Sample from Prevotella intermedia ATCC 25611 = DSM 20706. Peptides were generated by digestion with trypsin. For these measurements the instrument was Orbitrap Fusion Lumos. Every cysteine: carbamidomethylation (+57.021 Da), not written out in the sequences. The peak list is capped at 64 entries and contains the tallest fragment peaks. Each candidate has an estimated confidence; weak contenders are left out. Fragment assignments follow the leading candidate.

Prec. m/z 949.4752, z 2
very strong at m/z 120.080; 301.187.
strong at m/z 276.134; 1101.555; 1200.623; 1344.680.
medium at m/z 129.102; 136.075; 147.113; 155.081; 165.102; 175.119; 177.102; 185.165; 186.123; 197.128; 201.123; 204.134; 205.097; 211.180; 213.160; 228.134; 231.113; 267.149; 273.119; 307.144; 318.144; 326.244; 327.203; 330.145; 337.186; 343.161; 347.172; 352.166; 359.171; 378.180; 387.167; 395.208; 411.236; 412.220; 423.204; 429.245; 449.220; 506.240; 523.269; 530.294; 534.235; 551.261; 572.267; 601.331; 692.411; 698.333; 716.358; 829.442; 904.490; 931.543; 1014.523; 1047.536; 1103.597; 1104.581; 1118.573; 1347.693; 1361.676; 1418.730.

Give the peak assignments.
147.113 -> y1 +K, 204.134 -> y2 +G, 301.187 -> y3 +P, 429.245 -> y4 +Q, 530.294 -> y5 +T, 601.331 -> y6 +A, 716.358 -> y7 +D, 829.442 -> y8 +I, 1014.523 -> y10 +GQ, 1101.555 -> y11 +S, 1200.623 -> y12 +V, 1347.693 -> y13 +F, 1418.730 -> y14 +A, 205.097 -> b2 +GF, 352.166 -> b3 +F, 551.261 -> b5 +QA, 698.333 -> b6 +F, 129.102 -> y1-H2O, 186.123 -> y2-H2O, 411.236 -> y4-H2O, 412.220 -> y4-NH3, 534.235 -> b5-NH3, 177.102 -> a2, 523.269 -> a5, 155.081 -> PG internal, 273.119 -> SGQ internal, 276.134 -> FQ internal, 347.172 -> FQA internal, 423.204 -> FFQ internal, 120.080 -> immonium F

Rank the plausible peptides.
GFFQAFVSGQIDATQPGK, probability 0.99

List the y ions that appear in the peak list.
y1, y2, y3, y4, y5, y6, y7, y8, y10, y11, y12, y13 and y14.